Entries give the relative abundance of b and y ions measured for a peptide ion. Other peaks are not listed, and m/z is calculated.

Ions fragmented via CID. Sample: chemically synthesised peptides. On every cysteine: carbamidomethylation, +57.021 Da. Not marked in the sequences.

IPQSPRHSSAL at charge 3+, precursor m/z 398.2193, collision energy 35
132.102  3 = y1, 203.139  2 = y2, 211.144  1 = b2, 290.171  1 = y3, 335.685  1 = y6^2
339.203  1 = b3, 340.198  1 = b6^2, 377.203  1 = y4, 384.212  1 = y7^2, 408.727  1 = b7^2
426.235  1 = b4, 427.728  1 = y8^2, 452.243  1 = b8^2, 491.757  8 = y9^2, 495.759  6 = b9^2
514.262  1 = y5, 523.287  3 = b5, 531.278  24 = b10^2, 540.283  100 = y10^2, 670.363  1 = y6
679.389  1 = b6, 767.416  1 = y7, 816.448  1 = b7, 854.448  1 = y8, 903.480  1 = b8
982.506  1 = y9

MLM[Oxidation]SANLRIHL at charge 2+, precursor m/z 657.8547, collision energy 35
245.132  5 = b2, 269.161  19 = y2, 326.219  2 = y5^2, 382.245  10 = y3, 383.240  2 = y6^2
392.167  7 = b3, 462.275  4 = y8^2, 467.236  3 = b8^2, 479.199  7 = b4, 523.778  3 = b9^2
535.792  65 = y9^2, 538.346  29 = y4, 550.236  4 = b5, 592.307  100 = b10^2, 592.334  100 = y10^2
651.430  12 = y5, 664.279  1 = b6, 765.473  33 = y6, 777.363  5 = b7, 836.510  18 = y7
923.542  46 = y8, 933.464  20 = b8, 1046.549  41 = b9, 1070.578  17 = y9, 1183.607  2 = b10
1183.662  2 = y10

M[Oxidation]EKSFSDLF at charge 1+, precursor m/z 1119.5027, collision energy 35
405.180  10 = b3, 481.229  1 = y4, 492.212  9 = b4, 628.298  1 = y5, 639.281  18 = b5
715.330  6 = y6, 726.313  11 = b6, 841.340  77 = b7, 843.425  44 = y7, 954.424  100 = b8
972.467  8 = y8

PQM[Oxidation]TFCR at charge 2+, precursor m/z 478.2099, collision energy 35
175.119  5 = y1, 226.119  45 = b2, 292.136  1 = y4^2, 335.150  12 = y2, 365.654  1 = y5^2
373.154  16 = b3, 429.683  19 = y6^2, 482.218  3 = y3, 583.266  38 = y4, 621.270  2 = b5
730.301  100 = y5, 781.301  3 = b6, 858.360  14 = y6

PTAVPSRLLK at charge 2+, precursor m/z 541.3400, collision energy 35
199.108  6 = b2, 260.197  3 = y2, 270.145  17 = b3, 308.711  1 = y5^2, 355.203  1 = b7^2
357.237  4 = y6^2, 369.213  24 = b4, 373.281  1 = y3, 406.771  2 = y7^2, 411.745  4 = b8^2
442.290  9 = y8^2, 466.266  2 = b5, 468.287  6 = b9^2, 492.814  10 = y9^2, 529.382  3 = y4
553.298  1 = b6, 616.414  3 = y5, 709.399  2 = b7, 713.467  100 = y6, 812.535  8 = y7
822.483  5 = b8, 883.572  15 = y8, 935.567  14 = b9, 984.620  3 = y9

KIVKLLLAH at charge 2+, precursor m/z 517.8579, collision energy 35
156.077  27 = y1, 227.114  14 = y2, 227.145  14 = y4^2, 235.178  1 = b4^2, 242.186  6 = b2
340.198  16 = y3, 341.255  13 = b3, 347.734  4 = y6^2, 397.268  8 = y7^2, 440.323  3 = b8^2
453.282  19 = y4, 453.810  44 = y8^2, 469.350  11 = b4, 566.366  26 = y5, 582.434  10 = b5
694.461  26 = y6, 695.518  26 = b6, 793.529  73 = y7, 808.602  23 = b7, 879.639  100 = b8
906.614  36 = y8

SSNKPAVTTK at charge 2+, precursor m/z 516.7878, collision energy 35
147.113  2 = y1, 175.071  2 = b2, 248.160  5 = y2, 260.160  1 = y5^2, 289.114  2 = b3
293.153  1 = b6^2, 308.687  1 = y6^2, 342.687  1 = b7^2, 349.208  13 = y3, 372.734  3 = y7^2
393.211  1 = b8^2, 417.209  6 = b4, 429.756  25 = y8^2, 443.735  4 = b9^2, 448.277  3 = y4
473.272  15 = y9^2, 519.314  1 = y5, 585.299  2 = b6, 616.366  100 = y6, 684.367  10 = b7
744.461  10 = y7, 785.415  5 = b8, 858.504  5 = y8, 886.463  8 = b9, 945.536  1 = y9

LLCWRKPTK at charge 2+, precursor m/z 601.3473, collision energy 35
227.175  17 = b2, 237.158  1 = y4^2, 248.160  8 = y2, 345.213  33 = y3, 365.197  4 = b5^2
387.206  20 = b3, 408.248  3 = y6^2, 429.244  5 = b6^2, 473.308  25 = y4, 477.771  13 = b7^2
488.263  89 = y7^2, 528.295  41 = b8^2, 544.805  44 = y8^2, 573.285  35 = b4, 629.409  19 = y5
729.386  28 = b5, 815.489  42 = y6, 857.481  100 = b6, 954.534  5 = b7, 975.519  55 = y7
1055.582  10 = b8, 1088.603  1 = y8

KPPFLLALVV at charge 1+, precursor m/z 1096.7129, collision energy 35
401.276  1 = y4, 470.276  1 = b4, 514.360  2 = y5, 583.360  5 = b5, 627.444  2 = y6
696.444  10 = b6, 767.481  14 = b7, 774.512  1 = y7, 871.565  3 = y8, 880.565  52 = b8
968.618  12 = y9, 979.634  100 = b9

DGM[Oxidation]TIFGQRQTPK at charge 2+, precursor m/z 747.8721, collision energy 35
244.166  18 = y2, 320.091  2 = b3, 345.213  4 = y3, 379.219  1 = y6^2, 407.730  1 = y7^2
421.139  4 = b4, 473.272  3 = y4, 481.264  3 = y8^2, 511.740  2 = b9^2, 534.223  4 = b5
537.806  4 = y9^2, 575.769  2 = b10^2, 588.330  6 = y10^2, 626.293  6 = b11^2, 629.373  12 = y5
661.848  6 = y11^2, 681.291  17 = b6, 690.359  100 = y12^2, 757.432  5 = y6, 814.453  24 = y7
866.371  1 = b8, 961.521  38 = y8, 1022.472  6 = b9, 1074.605  6 = y9, 1150.531  6 = b10
1175.653  4 = y10, 1251.579  35 = b11, 1348.631  1 = b12

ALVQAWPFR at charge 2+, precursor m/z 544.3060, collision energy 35
175.119  2 = y1, 185.128  11 = b2, 284.197  16 = b3, 303.163  1 = y4^2, 322.187  4 = y2
338.682  1 = y5^2, 402.711  12 = y6^2, 412.255  11 = b4, 419.240  100 = y3, 452.245  86 = y7^2
483.293  49 = b5, 508.787  3 = y8^2, 605.319  95 = y4, 669.372  62 = b6, 676.357  61 = y5
766.425  3 = b7, 804.415  58 = y6, 903.484  18 = y7, 913.493  5 = b8, 1016.568  1 = y8

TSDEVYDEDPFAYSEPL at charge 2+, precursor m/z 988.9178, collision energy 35
358.197  10 = y3, 433.157  10 = b4, 445.229  6 = y4, 532.225  30 = b5, 608.293  36 = y5
679.330  23 = y6, 695.288  65 = b6, 810.315  50 = b7, 826.398  23 = y7, 923.451  87 = y8
939.358  89 = b8, 1038.478  35 = y9, 1054.385  90 = b9, 1151.438  2 = b10, 1282.547  73 = y11
1298.506  63 = b11, 1369.543  59 = b12, 1445.611  100 = y12, 1532.606  2 = b13, 1544.679  5 = y13
1673.722  2 = y14, 1748.681  52 = b15

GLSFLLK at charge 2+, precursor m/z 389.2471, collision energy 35
147.113  4 = y1, 171.113  25 = b2, 258.145  3 = b3, 260.197  3 = y2, 304.194  1 = y5^2
373.281  2 = y3, 405.213  1 = b4, 518.297  3 = b5, 520.349  5 = y4, 607.381  100 = y5
631.381  6 = b6